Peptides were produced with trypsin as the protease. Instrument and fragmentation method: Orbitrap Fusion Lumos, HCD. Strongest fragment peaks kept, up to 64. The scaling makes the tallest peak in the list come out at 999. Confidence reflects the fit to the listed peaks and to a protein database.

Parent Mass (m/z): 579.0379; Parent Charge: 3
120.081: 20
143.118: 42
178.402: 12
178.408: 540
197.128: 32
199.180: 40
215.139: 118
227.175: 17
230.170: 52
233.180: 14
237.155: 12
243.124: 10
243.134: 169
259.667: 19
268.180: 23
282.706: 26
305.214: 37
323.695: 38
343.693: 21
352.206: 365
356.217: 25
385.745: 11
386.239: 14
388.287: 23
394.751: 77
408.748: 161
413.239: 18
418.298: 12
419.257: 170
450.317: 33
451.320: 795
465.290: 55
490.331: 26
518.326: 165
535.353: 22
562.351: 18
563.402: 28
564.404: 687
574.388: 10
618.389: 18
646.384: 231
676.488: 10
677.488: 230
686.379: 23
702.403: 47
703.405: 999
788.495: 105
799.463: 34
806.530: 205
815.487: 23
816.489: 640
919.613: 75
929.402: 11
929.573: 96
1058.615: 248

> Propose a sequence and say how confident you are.
[TMTpro]-NVQGIIEILK[TMTpro]
Certainty: 0.99

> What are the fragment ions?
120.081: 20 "none"
143.118: 42 "none"
178.402: 12 "none"
178.408: 540 "none"
197.128: 32 "none"
199.180: 40 "II-CO internal"
215.139: 118 "IE-CO internal"
227.175: 17 "II internal"
230.170: 52 "none"
233.180: 14 "none"
237.155: 12 "none"
243.124: 10 "none"
243.134: 169 "IE internal"
259.667: 19 "none"
268.180: 23 "none"
282.706: 26 "y2 2+"
305.214: 37 "cleaved tag"
323.695: 38 "none"
343.693: 21 "none"
352.206: 365 "none"
356.217: 25 "IIE internal"
385.745: 11 "none"
386.239: 14 "none"
388.287: 23 "none"
394.751: 77 "none"
408.748: 161 "none"
413.239: 18 "GIIE internal"
418.298: 12 "none"
419.257: 170 "b1"
450.317: 33 "none"
451.320: 795 "y1"
465.290: 55 "none"
490.331: 26 "a2"
518.326: 165 "b2"
535.353: 22 "none"
562.351: 18 "none"
563.402: 28 "none"
564.404: 687 "y2"
574.388: 10 "none"
618.389: 18 "a3"
646.384: 231 "b3"
676.488: 10 "none"
677.488: 230 "y3"
686.379: 23 "b4-NH3"
702.403: 47 "none"
703.405: 999 "b4"
788.495: 105 "a5"
799.463: 34 "b5-NH3"
806.530: 205 "y4"
815.487: 23 "none"
816.489: 640 "b5"
919.613: 75 "y5"
929.402: 11 "none"
929.573: 96 "b6"
1058.615: 248 "b7"

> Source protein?
Leucine-rich PPR motif-containing protein, mitochondrial (LRPPRC, P42704), residues 454 to 463.

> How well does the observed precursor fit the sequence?
The calculated value is m/z 579.0373, and the resulting error is +1.0 ppm.